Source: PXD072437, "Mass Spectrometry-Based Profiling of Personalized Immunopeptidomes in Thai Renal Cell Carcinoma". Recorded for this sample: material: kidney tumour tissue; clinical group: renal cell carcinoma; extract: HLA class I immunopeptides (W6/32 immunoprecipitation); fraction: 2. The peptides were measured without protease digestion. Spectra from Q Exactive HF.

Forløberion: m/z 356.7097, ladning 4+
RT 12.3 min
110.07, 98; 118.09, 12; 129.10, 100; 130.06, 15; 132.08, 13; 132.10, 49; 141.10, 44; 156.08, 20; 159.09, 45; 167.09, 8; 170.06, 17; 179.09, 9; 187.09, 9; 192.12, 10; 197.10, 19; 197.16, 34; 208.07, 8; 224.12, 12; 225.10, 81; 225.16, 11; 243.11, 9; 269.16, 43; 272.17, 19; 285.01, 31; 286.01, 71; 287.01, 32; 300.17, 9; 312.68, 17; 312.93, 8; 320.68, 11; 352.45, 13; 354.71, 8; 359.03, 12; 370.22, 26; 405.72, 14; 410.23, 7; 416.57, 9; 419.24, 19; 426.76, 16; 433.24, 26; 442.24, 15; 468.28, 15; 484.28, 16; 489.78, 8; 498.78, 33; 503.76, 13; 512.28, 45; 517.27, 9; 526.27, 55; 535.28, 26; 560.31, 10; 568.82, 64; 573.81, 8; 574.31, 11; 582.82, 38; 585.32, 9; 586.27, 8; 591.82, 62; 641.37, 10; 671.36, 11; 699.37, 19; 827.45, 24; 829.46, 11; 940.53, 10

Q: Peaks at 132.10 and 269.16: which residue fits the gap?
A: That is a gap of 137.06, so it matches histidine (H) (residue mass 137.06).

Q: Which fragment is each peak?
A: 110.07 is imm. H; 132.10 is y1; 159.09 is imm. W; 225.16 is b2-NH3; 269.16 is y2; 352.45 is prec-NH3++++; 405.72 is b6-NH3++; 484.28 is y4; 489.78 is y8-H2O++; 498.78 is y8++; 582.82 is y9-H2O++; 585.32 is internal-LWER; 586.27 is internal-WERN; 591.82 is y9++; 827.45 is b6; 940.53 is b7

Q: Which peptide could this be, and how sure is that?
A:
#1 KLWERNIKSHL, 0.99

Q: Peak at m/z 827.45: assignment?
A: m/z 827.45 represents b6, namely the first 6 residues (KLWERN), charge 1+.

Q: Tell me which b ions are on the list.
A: b6 and b7.

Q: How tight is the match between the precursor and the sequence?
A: Referenced to the computed m/z of 356.7097, the error is +0.1 ppm.